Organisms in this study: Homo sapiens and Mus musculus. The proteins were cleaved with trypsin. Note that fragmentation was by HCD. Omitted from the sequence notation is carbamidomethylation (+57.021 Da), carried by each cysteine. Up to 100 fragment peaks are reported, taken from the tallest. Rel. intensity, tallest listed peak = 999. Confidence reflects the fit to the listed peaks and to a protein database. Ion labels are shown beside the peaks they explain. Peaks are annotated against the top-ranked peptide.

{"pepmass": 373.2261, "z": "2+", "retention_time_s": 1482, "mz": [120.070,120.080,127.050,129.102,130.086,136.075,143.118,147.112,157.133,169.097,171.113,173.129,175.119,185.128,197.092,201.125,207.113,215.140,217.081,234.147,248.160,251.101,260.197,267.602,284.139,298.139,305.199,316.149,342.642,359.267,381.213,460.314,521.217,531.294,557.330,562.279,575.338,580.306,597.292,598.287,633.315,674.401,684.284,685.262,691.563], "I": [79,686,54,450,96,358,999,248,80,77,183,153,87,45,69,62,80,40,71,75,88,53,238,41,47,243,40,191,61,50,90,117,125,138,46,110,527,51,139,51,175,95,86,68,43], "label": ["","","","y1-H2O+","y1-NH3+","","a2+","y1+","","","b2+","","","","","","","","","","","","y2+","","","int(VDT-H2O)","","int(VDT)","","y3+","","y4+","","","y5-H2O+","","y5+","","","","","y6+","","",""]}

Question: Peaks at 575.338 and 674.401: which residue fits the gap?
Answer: The gap amounts to 99.063; the matching residue is valine (V) at residue mass 99.068.

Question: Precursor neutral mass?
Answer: Mass (neutral) 744.438 Da, computed as (m/z − 1.00728) × 2.

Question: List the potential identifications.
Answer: AVDTVLK
Assignment confidence: 99%

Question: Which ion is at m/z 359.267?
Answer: You are looking at y3+ at m/z 359.267, which corresponds to the last 3 residues (VLK), charge 1+.

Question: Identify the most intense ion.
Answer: The ion observed at m/z 143.118 is a2+. It represents the first 2 residues (AV), charge 1+, minus CO.

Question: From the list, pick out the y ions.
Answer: y1, y2, y3, y4, y5 and y6.

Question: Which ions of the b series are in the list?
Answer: b2.